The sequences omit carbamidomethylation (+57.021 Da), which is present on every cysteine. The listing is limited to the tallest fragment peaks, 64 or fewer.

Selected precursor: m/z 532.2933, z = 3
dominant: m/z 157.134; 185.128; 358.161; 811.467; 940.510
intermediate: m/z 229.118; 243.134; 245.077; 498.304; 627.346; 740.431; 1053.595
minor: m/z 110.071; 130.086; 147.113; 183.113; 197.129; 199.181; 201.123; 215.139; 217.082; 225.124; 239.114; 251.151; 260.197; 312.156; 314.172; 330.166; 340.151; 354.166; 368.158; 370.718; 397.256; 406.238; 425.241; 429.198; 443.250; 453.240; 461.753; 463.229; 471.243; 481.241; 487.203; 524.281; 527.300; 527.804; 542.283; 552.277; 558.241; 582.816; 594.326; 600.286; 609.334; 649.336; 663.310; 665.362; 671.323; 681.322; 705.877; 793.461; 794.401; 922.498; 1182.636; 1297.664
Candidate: ALLDELEALETHLK
Estimated probability: 99%
Not ruled out: none found
Elemental formula: C71H119N17O24 | Explained intensity: 88% | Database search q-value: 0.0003 | Precursor neutral mass: 1593.858 Da | Order not fixed by the main ion series: A1-L2
Fragment assignments:
y1: 147.113
y2: 260.197
y3: 397.256
y4: 498.304
y5: 627.346
y6: 740.431
y6++: 370.718
y7: 811.467
y7++: 406.238
y8: 940.510
y9: 1053.595
y9++: 527.300
y10: 1182.636
y11: 1297.664
y11++: 649.336
y12++: 705.877
b2: 185.128
b5: 542.283
y1-NH3: 130.086
y5-H2O: 609.334
y7-H2O: 793.461
y8-H2O: 922.498
y8-H2O++: 461.753
y10-H2O++: 582.816
a2: 157.134
LD-CO internal: 201.123
EL-CO internal: 215.139
DE-CO internal: 217.082
EL-H2O internal: 225.124
LD internal: 229.118
TH internal: 239.114
EL internal: 243.134
DE internal: 245.077
HL internal: 251.151
LEA internal: 314.172
LDE-H2O internal: 340.151
LDE internal: 358.161
ETH internal: 368.158
LLDE internal: 471.243
LETH internal: 481.241
DELE internal: 487.203
immonium H: 110.071
y9++ isotope: 527.804

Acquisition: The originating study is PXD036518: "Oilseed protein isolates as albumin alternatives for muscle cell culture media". The sample: organism: Brassica napus; material: rapeseed protein isolate; extract: alkaline extraction, acid precipitation, soluble at pH 7.2, ultrafiltration 3 kDa. Proteins were subjected to digestion with trypsin. MS/MS on Orbitrap Exploris 480, fragmentation by HCD.